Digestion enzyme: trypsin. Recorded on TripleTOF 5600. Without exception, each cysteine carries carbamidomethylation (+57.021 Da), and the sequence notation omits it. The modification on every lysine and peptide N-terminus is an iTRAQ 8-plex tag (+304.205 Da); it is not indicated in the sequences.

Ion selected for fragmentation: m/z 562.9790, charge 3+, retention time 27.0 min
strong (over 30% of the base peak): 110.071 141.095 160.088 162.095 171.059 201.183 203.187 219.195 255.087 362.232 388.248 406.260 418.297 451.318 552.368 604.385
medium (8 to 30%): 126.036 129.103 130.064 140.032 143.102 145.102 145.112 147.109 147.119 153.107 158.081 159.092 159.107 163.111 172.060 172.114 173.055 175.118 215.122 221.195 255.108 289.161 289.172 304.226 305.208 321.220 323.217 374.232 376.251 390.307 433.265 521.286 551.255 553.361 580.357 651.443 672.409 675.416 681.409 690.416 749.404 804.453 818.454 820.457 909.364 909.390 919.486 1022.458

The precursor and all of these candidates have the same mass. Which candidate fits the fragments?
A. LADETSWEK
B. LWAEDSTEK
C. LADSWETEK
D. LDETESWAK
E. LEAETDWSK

B

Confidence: high
What each peak is:
| m/z | ion |
|---|---|
| 451.318 | y1 +K |
| 580.357 | y2 +E |
| 681.409 | y3 +T |
| 418.297 | b1 +L |
| 604.385 | b2 +W |
| 675.416 | b3 +A |
| 804.453 | b4 +E |
| 919.486 | b5 +D |
| 390.307 | a1 |
| 159.092 | W immonium |